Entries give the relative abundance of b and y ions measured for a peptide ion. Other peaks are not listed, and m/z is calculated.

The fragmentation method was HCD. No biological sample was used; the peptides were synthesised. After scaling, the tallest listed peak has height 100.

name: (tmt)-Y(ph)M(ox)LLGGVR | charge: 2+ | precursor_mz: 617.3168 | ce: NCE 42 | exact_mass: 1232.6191
#m/z (Th),I(rel) (%),Ion
175.119,100,y1
274.187,10,y2
331.209,17,y3
388.230,39,y4
473.200,26,b1
501.314,16,y5
614.398,13,y6
620.235,8,b2
733.319,7,b3
846.403,3,b4
903.425,2,b5
960.446,3,b6

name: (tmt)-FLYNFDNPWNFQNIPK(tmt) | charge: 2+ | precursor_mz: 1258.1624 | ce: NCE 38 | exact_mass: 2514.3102
#m/z (Th),I(rel) (%),Ion
376.276,10,y1
377.239,28,b1
473.328,100,y2
490.323,23,b2
586.413,7,y3
653.386,13,b3
700.456,5,y4
767.429,13,b4
828.514,3,y5
914.497,5,b5
975.582,2,y6
1029.524,16,b6
1089.625,2,y7
1143.567,16,b7
1240.620,2,b8
1372.757,2,y9
1426.699,2,b9
1540.742,1,b10

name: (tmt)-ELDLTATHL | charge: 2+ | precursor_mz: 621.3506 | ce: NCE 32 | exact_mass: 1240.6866
#m/z (Th),I(rel) (%),Ion
269.161,100,y2
359.213,9,b1
370.208,25,y3
441.246,6,y4
472.297,5,b2
542.293,14,y5
555.803,27,b8^2+
587.324,45,b3
655.377,8,y6
700.408,22,b4
801.456,34,b5
872.493,45,b6
973.540,70,b7

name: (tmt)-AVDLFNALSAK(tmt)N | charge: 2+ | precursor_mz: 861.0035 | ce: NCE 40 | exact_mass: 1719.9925
#m/z (Th),I(rel) (%),Ion
301.207,53,b1
400.276,22,b2
490.319,15,y2
515.303,100,b3
561.356,13,y3
628.387,24,b4
648.388,19,y4
761.472,8,y5
775.455,13,b5
794.977,1,b11^2+
832.509,6,y6
889.498,15,b6
946.552,6,y7
960.535,12,b7
1073.619,4,b8
1093.620,4,y8
1160.651,2,b9
1206.704,3,y9
1321.731,1,y10

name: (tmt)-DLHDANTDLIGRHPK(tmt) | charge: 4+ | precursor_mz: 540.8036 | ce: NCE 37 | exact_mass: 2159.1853
#m/z (Th),I(rel) (%),Ion
237.168,4,y2^2+
298.174,35,b3^2+
305.697,2,y3^2+
345.197,26,b1
350.564,1,y7^3+
355.687,100,b4^2+
376.276,10,y1
391.206,24,b5^2+
412.259,11,y5^2+
422.589,1,y9^3+
448.227,18,b6^2+
458.281,47,b2
468.801,16,y6^2+
473.328,26,y2
498.751,2,b7^2+
525.343,38,y7^2+
556.265,11,b8^2+
568.311,3,y13^3+
582.856,31,y8^2+
595.340,8,b3
606.006,2,y14^3+
610.387,7,y3
612.807,2,b9^2+
633.380,32,y9^2+
690.401,34,y10^2+
710.367,9,b4
725.920,25,y11^2+
775.910,5,b12^2+
781.404,2,b5
783.433,20,y12^2+
823.510,2,y5
844.439,1,b13^2+

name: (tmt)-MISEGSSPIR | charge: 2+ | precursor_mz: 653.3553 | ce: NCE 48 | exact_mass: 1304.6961
#m/z (Th),I(rel) (%),Ion
175.119,100,y1
280.164,3,y5^2+
288.203,4,y2
361.211,88,b1
385.256,24,y3
472.288,9,y4
474.295,44,b2
559.320,3,y5
561.327,27,b3
616.341,28,y6
690.369,22,b4
745.384,4,y7
747.391,27,b5
832.416,10,y8
834.423,19,b6
921.455,6,b7
945.500,7,y9

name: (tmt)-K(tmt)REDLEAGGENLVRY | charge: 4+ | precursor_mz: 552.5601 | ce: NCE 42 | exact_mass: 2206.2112
#m/z (Th),I(rel) (%),Ion
182.081,6,y1
248.515,2,b2^3+
291.529,4,b3^3+
294.218,2,b1^2+
329.871,100,b4^3+
338.182,26,y2
367.566,6,b5^3+
372.268,4,b2^2+
410.580,37,b6^3+
434.259,15,b7^3+
436.790,3,b3^2+
437.251,36,y3
453.266,22,b8^3+
472.273,11,b9^3+
494.303,50,b4^2+
515.288,6,b10^3+
550.335,22,y4
550.845,7,b5^2+
553.302,3,b11^3+
615.366,31,b6^2+
650.885,6,b7^2+
664.378,26,y5
679.396,16,b8^2+
707.906,16,b9^2+
772.428,9,b10^2+
793.420,4,y6
829.449,6,b11^2+
850.442,3,y7
907.463,6,y8
978.500,3,y9
1220.627,2,y11

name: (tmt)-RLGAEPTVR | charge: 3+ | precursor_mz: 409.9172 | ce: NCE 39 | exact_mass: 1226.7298
#m/z (Th),I(rel) (%),Ion
175.119,85,y1
193.639,26,b1^2+
236.648,22,y4^2+
250.181,2,b2^2+
274.187,11,y2
278.692,8,b3^2+
314.211,15,b4^2+
375.235,24,y3
378.732,75,b5^2+
386.271,4,b1
427.258,36,b6^2+
472.288,100,y4
477.782,32,b7^2+
527.316,6,b8^2+
556.377,3,b3
601.330,10,y5
627.414,4,b4
672.367,4,y6
729.389,14,y7
756.457,8,b5
842.473,6,y8
954.557,3,b7